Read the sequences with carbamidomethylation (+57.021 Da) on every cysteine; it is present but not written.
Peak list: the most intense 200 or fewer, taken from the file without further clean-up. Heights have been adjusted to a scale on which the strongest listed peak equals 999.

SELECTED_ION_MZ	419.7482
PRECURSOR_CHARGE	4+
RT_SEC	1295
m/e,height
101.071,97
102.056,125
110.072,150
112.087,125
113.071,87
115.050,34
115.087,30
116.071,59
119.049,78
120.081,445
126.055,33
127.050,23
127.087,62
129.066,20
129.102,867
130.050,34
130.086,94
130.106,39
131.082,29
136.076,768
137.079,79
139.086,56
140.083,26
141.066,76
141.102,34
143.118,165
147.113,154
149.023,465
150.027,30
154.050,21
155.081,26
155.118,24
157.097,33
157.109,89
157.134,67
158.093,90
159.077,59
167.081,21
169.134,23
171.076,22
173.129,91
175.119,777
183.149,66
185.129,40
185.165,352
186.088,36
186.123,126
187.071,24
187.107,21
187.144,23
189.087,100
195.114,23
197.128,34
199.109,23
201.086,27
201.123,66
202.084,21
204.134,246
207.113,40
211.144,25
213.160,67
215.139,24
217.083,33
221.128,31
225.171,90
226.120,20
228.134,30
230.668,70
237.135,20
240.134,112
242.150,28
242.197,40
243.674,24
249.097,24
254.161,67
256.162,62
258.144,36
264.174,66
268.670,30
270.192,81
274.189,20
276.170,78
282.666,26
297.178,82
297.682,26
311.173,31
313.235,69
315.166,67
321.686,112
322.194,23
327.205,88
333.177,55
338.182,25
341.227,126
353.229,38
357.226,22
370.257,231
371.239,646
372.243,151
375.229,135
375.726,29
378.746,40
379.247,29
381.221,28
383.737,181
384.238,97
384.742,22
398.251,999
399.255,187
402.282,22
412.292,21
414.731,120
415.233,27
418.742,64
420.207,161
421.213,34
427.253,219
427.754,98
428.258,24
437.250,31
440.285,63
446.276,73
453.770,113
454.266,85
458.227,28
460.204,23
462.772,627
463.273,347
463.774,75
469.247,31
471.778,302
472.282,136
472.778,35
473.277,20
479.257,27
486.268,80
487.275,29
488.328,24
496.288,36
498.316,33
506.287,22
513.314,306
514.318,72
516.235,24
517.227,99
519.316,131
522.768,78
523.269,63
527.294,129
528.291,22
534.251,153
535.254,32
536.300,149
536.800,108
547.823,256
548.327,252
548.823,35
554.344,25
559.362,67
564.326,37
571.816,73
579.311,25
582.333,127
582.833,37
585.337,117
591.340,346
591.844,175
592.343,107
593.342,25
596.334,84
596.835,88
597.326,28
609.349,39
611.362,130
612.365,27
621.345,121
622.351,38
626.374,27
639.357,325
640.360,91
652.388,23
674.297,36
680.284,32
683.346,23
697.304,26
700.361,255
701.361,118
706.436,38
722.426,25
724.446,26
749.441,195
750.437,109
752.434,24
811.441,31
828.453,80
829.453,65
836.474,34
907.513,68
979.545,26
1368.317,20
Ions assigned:
- 175.12: y1 +R
- 513.31: y4 +PLQ
- 383.74: y6^2+ +PR
- 256.16: y6^3+
- 427.25: y7^2+ +S
- 462.77: y8^2+ +A
- 519.32: y9^2+ +L
- 547.82: y10^2+ +G
- 591.34: y11^2+ +S
- 270.19: b2 +RL
- 341.23: b3 +A
- 398.25: b4 +G
- 582.33: b6 +PS
- 639.36: b7 +G
- 752.43: b8 +L
- 157.11: y1-18
- 158.09: y1-17
- 496.29: y4-17
- 652.39: y5-17
- 749.44: y6-17
- 375.23: y6-17^2+
- 836.47: y7-17
- 907.51: y8-17
- 453.77: y8-18^2+
- 127.09: b2-17^2+
- 381.22: b4-17
- 564.33: b6-18
- 282.67: b6-18^2+
- 621.35: b7-18
- 311.17: b7-18^2+
- 242.20: a2
- 313.24: a3
- 370.26: a4
- 554.34: a6
- 611.36: a7
- 724.45: a8
- 226.12: AGP internal
- 240.13: SGL-18 internal
- 242.15: LAG internal
- 258.14: SGL internal
- 101.07: imm(Q)
- 112.09: imm(R-17)
- 384.24: y6^2+ isotope
- 384.74: y6^2+ 2nd isotope
- 399.26: b4 isotope
- 427.75: y7^2+ isotope
- 428.26: y7^2+ 2nd isotope
- 463.27: y8^2+ isotope
- 463.77: y8^2+ 2nd isotope
- 514.32: y4 isotope
- 548.33: y10^2+ isotope
- 548.82: y10^2+ 2nd isotope
- 591.84: y11^2+ isotope
- 592.34: y11^2+ 2nd isotope
- 612.37: a7 isotope
- 622.35: b7-18 isotope
- 640.36: b7 isotope
What it could be:
1) RLAGPSGLASPRPLQR	almost certain, 99%
Mods: none | Calculated mass: 1674.9642 Da | Precursor mass error: -0.3 ppm | Share of listed intensity explained: 42% | Cleavages seen: 11 of 15 | Protein match: SH3 and multiple ankyrin repeat domains protein 3 (SHANK3, Q9BYB0) | Taxon: Homo sapiens | Residues whose order the peaks leave open: R1-L2, P11-R12, P13-Q15

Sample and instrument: Sample origin: Homo sapiens. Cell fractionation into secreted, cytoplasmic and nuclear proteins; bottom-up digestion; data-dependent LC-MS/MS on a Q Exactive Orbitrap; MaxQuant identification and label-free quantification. The sample: strain: primary human umbilical vein endothelial cells (HUVEC); material: cells; extract: nuclear protein fraction; treatment: untreated control; method: Q Exactive, data-dependent label-free. Digestion was done with trypsin. Fragmentation type: HCD.